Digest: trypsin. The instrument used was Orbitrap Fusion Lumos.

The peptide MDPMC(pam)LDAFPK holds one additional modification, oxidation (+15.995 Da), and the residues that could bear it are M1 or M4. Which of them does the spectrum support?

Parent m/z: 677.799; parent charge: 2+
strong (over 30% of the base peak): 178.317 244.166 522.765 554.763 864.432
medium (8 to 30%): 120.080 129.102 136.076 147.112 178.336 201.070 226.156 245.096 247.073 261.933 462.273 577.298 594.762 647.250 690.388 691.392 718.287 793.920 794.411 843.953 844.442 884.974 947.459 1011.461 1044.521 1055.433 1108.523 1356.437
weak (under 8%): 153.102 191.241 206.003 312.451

The site is M4, that is, MDPM(ox)C(pam)LDAFPK. Evidence: b(2)+ at 247.073, y(9)++ at 554.763 and y(9)+ at 1108.523. Fits M4. Does not fit M1.

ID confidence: 0.99
Peak annotations:
147.112: y(1)+ +K
244.166: y(2)+ +P
462.273: y(4)+ +AF
577.298: y(5)+ +D
690.388: y(6)+ +L
864.432: y(7)+ +C(pam)
1011.461: y(8)+ +M(ox)
1108.523: y(9)+ +P
554.763: y(9)++
247.073: b(2)+ +MD
129.102: y(1)-H2O+
226.156: y(2)-H2O+
1044.521: y(9)-CH4SO+
522.765: y(9)-CH4SO++
245.096: int. PM(ox)
647.250: int. PM(ox)C(pam)LD
718.287: int. PM(ox)C(pam)LDA
120.080: Imm-F